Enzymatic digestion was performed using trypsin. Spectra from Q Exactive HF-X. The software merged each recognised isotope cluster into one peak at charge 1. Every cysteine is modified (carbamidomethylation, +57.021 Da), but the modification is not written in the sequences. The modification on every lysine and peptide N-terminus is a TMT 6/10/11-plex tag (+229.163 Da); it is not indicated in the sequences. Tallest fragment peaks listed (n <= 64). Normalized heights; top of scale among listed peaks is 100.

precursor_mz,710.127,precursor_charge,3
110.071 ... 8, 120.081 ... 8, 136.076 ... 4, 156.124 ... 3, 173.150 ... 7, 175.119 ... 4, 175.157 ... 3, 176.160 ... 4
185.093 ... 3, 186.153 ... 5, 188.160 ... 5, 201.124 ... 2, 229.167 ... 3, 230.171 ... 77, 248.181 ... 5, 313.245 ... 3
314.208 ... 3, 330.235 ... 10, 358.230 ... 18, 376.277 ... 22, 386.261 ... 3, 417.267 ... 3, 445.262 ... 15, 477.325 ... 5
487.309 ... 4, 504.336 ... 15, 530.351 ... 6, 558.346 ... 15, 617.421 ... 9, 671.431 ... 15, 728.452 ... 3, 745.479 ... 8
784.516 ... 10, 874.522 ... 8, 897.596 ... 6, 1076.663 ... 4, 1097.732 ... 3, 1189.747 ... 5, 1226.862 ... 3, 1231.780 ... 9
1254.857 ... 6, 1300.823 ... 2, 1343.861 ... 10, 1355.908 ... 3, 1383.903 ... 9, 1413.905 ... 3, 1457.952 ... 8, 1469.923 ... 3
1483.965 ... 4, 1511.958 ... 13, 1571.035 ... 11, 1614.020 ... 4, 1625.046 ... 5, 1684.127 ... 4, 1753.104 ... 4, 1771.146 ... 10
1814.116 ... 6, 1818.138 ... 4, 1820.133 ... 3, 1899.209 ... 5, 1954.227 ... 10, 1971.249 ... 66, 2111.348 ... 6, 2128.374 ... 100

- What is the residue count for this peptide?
  The peptide is 12 residues long.

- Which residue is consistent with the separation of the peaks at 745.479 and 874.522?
  The difference is 129.043, which corresponds to glutamate (E), residue mass 129.043.

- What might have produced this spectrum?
  QSILILKEQIQK (near certain, 99%)

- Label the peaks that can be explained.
  m/z 230.171: tag ion
m/z 314.208: int(SIL)
m/z 330.235: a1
m/z 358.230: b1
m/z 376.277: y1
m/z 417.267: a2
m/z 445.262: b2
m/z 487.309: y2-NH3
m/z 504.336: y2
m/z 530.351: a3
m/z 558.346: b3
m/z 617.421: y3
m/z 671.431: b4
m/z 728.452: y4-NH3
m/z 745.479: y4
m/z 784.516: b5
m/z 874.522: y5
m/z 897.596: b6
m/z 1226.862: a7
m/z 1231.780: y6
m/z 1254.857: b7
m/z 1355.908: a8
m/z 1383.903: b8
m/z 1457.952: y8
m/z 1483.965: a9
m/z 1511.958: b9
m/z 1571.035: y9
m/z 1625.046: b10
m/z 1684.127: y10
m/z 1753.104: b11
m/z 1771.146: y11
m/z 2128.374: prec

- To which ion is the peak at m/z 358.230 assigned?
  The ion b1 accounts for m/z 358.230: the first residue (Q), charge 1+.

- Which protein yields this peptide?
  Cleavage stimulation factor subunit 2 (CSTF2, P33240), residues 561 to 572 (other genes whose proteins hold it: 1).